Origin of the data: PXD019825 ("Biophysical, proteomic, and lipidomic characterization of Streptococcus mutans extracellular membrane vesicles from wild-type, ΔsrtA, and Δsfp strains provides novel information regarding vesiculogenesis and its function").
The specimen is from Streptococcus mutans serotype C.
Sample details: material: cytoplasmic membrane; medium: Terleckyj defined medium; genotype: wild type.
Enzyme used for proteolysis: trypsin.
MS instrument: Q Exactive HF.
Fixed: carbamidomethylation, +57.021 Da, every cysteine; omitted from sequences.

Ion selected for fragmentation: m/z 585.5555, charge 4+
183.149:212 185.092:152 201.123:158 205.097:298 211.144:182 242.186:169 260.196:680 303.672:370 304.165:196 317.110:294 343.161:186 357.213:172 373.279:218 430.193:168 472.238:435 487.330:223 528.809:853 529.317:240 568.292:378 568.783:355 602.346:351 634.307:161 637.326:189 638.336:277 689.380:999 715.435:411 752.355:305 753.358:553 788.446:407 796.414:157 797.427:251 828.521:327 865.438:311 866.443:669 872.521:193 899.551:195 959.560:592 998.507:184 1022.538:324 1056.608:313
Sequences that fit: {"KDLDIENGIHMWVVSDNLLK": "99%"}
Mods: none; Chemical formula: C104H167N27O32S; Theoretical neutral mass: 2338.1991 Da; Share of listed intensity explained: 37%; Protein match: Aspartate-semialdehyde dehydrogenase (asd, P10539)
Explained peaks:
242.186,y2-H2O
260.196,y2
317.110,internal SDN
343.161,internal DNL
357.213,b3
373.279,y3
430.193,internal SDNL
472.238,b4
487.330,y4
568.292,b10²⁺
602.346,y5
689.380,y6
788.446,y7
998.507,b9